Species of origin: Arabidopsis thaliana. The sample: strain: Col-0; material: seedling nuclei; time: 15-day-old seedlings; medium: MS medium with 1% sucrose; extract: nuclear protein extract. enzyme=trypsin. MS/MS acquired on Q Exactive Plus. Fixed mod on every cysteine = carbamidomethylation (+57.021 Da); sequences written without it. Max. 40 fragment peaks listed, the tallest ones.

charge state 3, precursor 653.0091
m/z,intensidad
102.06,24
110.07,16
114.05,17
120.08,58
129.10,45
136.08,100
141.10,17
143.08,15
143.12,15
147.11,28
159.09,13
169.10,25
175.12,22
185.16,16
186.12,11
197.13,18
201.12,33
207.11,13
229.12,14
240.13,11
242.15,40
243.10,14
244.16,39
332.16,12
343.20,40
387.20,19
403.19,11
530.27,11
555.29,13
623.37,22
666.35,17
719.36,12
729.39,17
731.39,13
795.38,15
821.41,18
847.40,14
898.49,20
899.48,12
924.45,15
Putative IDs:
1. KYPGVFEIVEEGAYSLR (strong)
PTMs: none; Molecular formula: C91H137N21O27; Calculated mass: 1955.9993 Da; Intensity explained: 29%; Bond coverage: 4 of 16; Measured neutral mass: 1956.005 Da; Stretches of unproven order: K1-E7, I8-V9, G12-L16
Fragment ions: 175.12 y1; 666.35 y6; 924.45 y8; 821.41 b7; 102.06 imm E; 120.08 imm F; 136.08 imm Y